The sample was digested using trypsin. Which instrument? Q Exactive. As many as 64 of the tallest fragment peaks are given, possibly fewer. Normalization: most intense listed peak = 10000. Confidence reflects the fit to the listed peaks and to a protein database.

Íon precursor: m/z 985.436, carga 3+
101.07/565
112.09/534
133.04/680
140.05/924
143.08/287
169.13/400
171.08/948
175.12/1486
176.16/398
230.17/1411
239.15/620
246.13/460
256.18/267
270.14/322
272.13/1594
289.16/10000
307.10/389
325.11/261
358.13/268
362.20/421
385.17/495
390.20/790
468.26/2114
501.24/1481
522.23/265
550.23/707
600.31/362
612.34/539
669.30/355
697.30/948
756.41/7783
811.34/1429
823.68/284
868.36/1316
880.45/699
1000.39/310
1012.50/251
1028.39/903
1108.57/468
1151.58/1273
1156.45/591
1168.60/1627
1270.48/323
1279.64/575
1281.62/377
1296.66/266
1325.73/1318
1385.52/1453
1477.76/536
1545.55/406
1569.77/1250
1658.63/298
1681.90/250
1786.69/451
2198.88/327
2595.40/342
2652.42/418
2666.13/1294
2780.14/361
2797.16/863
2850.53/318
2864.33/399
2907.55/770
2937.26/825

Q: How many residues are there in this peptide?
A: It contains 22 residues.

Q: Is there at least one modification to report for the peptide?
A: Yes. On the peptide: a TMT 6/10/11-plex tag on the N-terminus, carbamidomethylation on C1, carbamidomethylation on C2, carbamidomethylation on C6 and carbamidomethylation on C10.

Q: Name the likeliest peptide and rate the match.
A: (tmt)-C(cam)C(cam)FNGC(cam)QNDC(cam)IQPVTDVRPDNR, 99%

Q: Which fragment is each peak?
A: 289.16: y2, 756.41: y6, 468.26: internal DVRP, 1168.60: y10, 272.13: y2-17, 175.12: y1, 501.24: y4, 1385.52: b9, 811.34: b4, 230.17: cleaved tag, 868.36: b5, 2666.13: b20, 1151.58: y10-17, 1569.77: y13, 697.30: b3, 1028.39: b6, 390.20: b1, 550.23: b2, 133.04: imm C(cam), 1156.45: b7, 1279.64: y11-17, 101.07: imm Q, 112.09: imm R-17, 1786.69: b12, 362.20: a1, 1545.55: b10, 669.30: a3, 2198.88: b16, 1270.48: b8, 1000.39: a6, 1658.63: b11, 358.13: internal QND, 256.18: internal VR, 1296.66: y11, 522.23: a2